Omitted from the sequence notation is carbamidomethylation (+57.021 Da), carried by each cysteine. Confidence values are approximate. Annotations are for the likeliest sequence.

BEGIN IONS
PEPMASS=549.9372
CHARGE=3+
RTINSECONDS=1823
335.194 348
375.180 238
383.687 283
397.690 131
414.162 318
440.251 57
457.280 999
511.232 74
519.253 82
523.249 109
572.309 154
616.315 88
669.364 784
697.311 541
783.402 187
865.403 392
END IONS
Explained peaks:
457.28  y4
572.31  y5 +D
669.36  y6 +P
783.40  y7 +N
511.23  b4
697.31  b5 +W
397.69  b6²⁺ +P
865.40  b7 +A
440.25  y4-NH3
383.69  y7-NH3²⁺
Assignment: FEHPWPANPDPNVK
Reliability: near certain, 99%
PTMs: none
Error: +3.4 ppm
Matched intensity: 75%
Bonds covered: 7 of 13
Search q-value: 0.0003
Neutral mass: 1646.790 Da
Stretches of unproven order: F1-P4, P11-K14

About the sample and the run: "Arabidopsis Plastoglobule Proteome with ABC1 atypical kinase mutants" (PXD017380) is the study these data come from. The sample analysed here came from Arabidopsis thaliana. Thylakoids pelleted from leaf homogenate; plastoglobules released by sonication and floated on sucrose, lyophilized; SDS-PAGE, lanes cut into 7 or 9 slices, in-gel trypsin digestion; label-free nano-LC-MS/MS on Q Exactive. Digestion: trypsin. Analysis was carried out on Q Exactive.